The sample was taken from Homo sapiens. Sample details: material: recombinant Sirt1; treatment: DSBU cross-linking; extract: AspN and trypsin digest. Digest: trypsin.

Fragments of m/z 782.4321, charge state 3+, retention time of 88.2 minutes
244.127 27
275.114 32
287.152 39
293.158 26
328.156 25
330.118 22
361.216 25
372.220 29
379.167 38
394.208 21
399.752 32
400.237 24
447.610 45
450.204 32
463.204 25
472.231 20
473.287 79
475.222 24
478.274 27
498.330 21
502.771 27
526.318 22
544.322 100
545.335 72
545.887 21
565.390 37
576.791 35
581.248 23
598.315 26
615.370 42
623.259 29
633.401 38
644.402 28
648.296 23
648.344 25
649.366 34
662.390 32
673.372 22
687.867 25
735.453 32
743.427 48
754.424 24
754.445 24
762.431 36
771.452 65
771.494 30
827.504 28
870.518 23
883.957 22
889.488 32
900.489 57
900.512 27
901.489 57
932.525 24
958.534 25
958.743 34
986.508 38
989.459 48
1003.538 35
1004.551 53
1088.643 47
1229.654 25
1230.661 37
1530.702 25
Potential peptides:
1) LLRNYTQNIDTLEQVAGIQR (90%)
Modified residues: none
Explained intensity: 29%
Bond coverage: 7 of 19
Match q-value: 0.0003
Source protein: NAD-dependent protein deacetylase sirtuin-1 (SIRT1, Q96EB6)
Position in protein: 339-358
Residues the ladder does not order: L1-Q7, D10-L12, Q14-V15, G17-R20
Identified fragments: 473.287 is y4, 544.322 is y5, 771.452 is y7, 900.489 is y8, 1229.654 is y11, 889.488 is b7, 1003.538 is b8, 901.489 is b15^2+, 754.424 is y7-NH3, 743.427 is b6-H2O, 372.220 is b6-H2O^2+, 986.508 is b8-NH3, 1230.661 is y11 isotope